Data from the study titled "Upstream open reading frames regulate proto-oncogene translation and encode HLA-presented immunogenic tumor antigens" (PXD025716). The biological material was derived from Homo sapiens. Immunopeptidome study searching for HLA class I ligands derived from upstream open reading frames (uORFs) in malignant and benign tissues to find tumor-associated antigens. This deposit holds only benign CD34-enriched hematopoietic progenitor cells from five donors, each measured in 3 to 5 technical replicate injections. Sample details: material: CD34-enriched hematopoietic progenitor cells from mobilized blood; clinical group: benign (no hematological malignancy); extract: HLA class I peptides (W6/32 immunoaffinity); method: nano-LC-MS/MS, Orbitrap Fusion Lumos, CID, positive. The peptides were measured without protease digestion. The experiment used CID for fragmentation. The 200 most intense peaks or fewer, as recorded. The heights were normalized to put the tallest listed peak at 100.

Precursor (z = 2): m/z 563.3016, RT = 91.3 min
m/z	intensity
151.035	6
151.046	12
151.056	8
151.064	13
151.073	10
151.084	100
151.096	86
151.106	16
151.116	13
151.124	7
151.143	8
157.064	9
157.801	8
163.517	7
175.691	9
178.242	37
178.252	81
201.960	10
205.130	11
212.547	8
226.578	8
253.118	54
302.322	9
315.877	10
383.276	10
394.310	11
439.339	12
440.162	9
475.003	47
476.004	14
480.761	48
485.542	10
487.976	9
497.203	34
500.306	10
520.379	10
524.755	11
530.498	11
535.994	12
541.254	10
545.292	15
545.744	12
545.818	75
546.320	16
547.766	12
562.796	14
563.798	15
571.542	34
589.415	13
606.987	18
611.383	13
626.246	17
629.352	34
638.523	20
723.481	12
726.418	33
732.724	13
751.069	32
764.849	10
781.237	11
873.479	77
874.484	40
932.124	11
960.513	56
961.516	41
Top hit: RLIDLDFSF
Chance of being right: 98%
Elemental formula: C53H80N12O15
Calculated mass: 1124.5866 Da
Precursor error: +1.8 ppm
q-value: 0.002
Protein match: Cytoplasmic dynein 2 intermediate chain 1 (DYNC2I1, Q8WVS4)
Neutral mass: 1124.589 Da
Peak labels: y2+ (253.118), b3+ (383.276), b5+ (611.383), b6+ (726.418), b7+ (873.479), b8+ (960.513), b8++ (480.761), y4-H2O+ (497.203), b7+ isotope (874.484), b8+ isotope (961.516)